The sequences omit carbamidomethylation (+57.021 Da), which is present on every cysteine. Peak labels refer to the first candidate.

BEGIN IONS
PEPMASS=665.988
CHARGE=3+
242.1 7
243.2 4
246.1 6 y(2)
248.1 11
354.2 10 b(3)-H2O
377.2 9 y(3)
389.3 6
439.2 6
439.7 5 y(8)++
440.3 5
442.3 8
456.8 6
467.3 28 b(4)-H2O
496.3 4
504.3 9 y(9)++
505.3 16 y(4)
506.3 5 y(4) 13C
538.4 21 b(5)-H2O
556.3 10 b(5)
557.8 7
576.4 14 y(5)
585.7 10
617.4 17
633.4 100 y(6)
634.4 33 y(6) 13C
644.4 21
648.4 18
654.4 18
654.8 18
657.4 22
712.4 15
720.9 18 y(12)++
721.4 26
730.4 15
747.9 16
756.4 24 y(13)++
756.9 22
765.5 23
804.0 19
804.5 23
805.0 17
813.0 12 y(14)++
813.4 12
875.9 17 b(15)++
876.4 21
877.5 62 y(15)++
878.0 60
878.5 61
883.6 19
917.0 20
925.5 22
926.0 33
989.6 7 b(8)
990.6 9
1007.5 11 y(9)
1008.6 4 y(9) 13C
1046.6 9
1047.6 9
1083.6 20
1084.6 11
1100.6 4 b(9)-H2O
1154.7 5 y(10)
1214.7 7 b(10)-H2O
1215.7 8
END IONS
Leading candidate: EIELADK[+43.0058]FENMGAQMVK - more likely than not, 80%

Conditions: The sample derives from Acidithiobacillus caldus. Protease: trypsin. Tandem mass spectra were obtained on LTQ Orbitrap Elite. MS2 resolution: low (0.5 m/z tolerance).